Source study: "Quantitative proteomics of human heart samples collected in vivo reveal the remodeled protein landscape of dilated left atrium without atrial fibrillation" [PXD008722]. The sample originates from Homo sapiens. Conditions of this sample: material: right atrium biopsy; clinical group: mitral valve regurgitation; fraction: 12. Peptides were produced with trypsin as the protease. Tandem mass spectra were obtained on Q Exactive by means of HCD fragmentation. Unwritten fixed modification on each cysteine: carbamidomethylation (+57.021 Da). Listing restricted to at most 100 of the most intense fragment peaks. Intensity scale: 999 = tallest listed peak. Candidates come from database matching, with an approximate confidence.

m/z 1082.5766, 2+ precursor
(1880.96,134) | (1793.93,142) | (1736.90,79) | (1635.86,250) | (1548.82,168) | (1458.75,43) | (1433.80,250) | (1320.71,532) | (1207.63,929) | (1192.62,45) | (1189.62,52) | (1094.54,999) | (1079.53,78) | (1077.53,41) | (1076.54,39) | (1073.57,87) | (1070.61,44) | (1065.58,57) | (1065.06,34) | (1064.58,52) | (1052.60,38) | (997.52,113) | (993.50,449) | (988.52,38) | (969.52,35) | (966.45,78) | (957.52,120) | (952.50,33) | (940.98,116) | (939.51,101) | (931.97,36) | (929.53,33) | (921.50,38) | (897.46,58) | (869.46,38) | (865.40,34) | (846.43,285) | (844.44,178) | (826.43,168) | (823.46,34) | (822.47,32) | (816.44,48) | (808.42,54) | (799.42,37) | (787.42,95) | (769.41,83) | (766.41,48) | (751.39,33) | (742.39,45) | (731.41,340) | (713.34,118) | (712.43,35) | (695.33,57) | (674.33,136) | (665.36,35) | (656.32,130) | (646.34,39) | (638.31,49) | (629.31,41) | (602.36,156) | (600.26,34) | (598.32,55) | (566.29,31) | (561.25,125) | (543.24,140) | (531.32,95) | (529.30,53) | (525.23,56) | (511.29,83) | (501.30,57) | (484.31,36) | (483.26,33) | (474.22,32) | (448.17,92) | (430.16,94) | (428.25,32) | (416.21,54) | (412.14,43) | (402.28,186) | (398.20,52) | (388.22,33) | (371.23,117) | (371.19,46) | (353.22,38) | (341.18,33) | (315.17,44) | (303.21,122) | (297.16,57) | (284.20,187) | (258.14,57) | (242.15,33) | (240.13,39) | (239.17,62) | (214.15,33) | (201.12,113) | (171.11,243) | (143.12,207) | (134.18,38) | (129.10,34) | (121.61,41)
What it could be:
1. GILSGTSDLLLTFDEAEVRK (99%)
Elemental formula: C95H158N24O33 | Precursor mass error: -1.7 ppm | Matched intensity: 74% | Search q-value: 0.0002 | Source protein: Vinculin (VCL, P18206) | Taxon: Homo sapiens | Measured neutral mass: 2163.139 Da | Order not fixed by the main ion series: G1-I2, R19-K20
Marked peaks: y(1)-H2O = 129.10, a(2) = 143.12, b(2) = 171.11, internal LS = 201.12, internal LSG-H2O = 240.13, internal LSG = 258.14, b(3) = 284.20, y(2) = 303.21, b(4)-H2O = 353.22, b(4) = 371.23, y(3) = 402.28, b(5) = 428.25, a(6) = 501.30, b(6)-H2O = 511.29, b(6) = 529.30, y(4) = 531.32, b(7)-H2O = 598.32, y(5) = 602.36, b(8)-H2O = 713.34, y(6) = 731.41, y(13)-NH3^2+ = 766.41, a(9) = 816.44, b(9)-H2O = 826.43, b(9) = 844.44, y(7) = 846.43, y(16)^2+ = 897.46, a(10) = 929.53, y(17)-H2O^2+ = 931.97, b(10)-H2O = 939.51, y(17)^2+ = 940.98, b(10) = 957.52, y(18)-H2O^2+ = 988.52, y(8) = 993.50, y(18)^2+ = 997.52, b(11)-H2O = 1052.60, b(11) = 1070.61, prec-H2O^2+ = 1073.57, y(9)-H2O = 1076.54, y(9)-NH3 = 1077.53, y(9) = 1094.54, y(10)-H2O = 1189.62, y(10) = 1207.63, y(11) = 1320.71, y(12) = 1433.80, y(13) = 1548.82, y(14) = 1635.86, y(15) = 1736.90, y(16) = 1793.93, y(17) = 1880.96